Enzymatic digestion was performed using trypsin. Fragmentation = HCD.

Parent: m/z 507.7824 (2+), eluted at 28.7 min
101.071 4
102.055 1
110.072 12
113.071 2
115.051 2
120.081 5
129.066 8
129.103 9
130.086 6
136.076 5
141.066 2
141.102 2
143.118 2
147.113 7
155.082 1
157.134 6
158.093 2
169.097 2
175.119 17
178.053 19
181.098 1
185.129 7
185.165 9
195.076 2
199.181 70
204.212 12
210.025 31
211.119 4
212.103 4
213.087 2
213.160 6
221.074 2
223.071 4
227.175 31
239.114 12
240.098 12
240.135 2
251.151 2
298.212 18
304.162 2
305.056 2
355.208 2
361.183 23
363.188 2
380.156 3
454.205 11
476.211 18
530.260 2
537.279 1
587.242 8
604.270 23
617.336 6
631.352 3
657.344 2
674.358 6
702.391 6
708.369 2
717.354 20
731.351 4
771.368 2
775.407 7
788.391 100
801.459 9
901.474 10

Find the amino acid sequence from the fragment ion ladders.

The precursor's neutral mass is 1013.550 Da, given m/z 507.7824 and charge 2+.

y ions, from the C-terminus, starting at water plus a proton (19.018):
y1 175.119: +156.101 = R
y2 304.162: +129.043 = E
y3 361.183: +57.021 = G
y4 476.211: +115.028 = a gap consistent with D
y5 604.270: +128.059 = Q
y6 717.354: +113.084 = L/I
y7 788.391: +71.037 = A
y8 901.474: +113.083 = L/I
From the final y ion to the whole peptide (MH+): 113.08 = L/I

Start at 1.007 (a proton) and follow the b series from the N-terminus:
b2 227.175: +226.168 = a gap consistent with L/I + L/I
b3 298.212: +71.037 = A

Putting the steps together: LLALQ(115.028 Da)GER. This is not a full sequence. I and L are not distinguished.

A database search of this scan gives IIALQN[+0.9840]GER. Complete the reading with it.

- N[+0.9840]: calculated 115.027, observed 115.028
The whole peptide comes to 1013.551 Da, against 1013.550 measured.

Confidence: 0.99
Peak labels: {"101.071": "Imm-Q", "102.055": "Imm-E", "157.134": "internal IA-CO", "158.093": "y1-NH3", "175.119": "y1", "185.129": "internal IA", "199.181": "a2", "227.175": "b2", "298.212": "b3", "304.162": "y2", "361.183": "y3", "476.211": "y4", "587.242": "y5-NH3", "604.270": "y5", "717.354": "y6", "771.368": "y7-NH3", "788.391": "y7", "901.474": "y8"}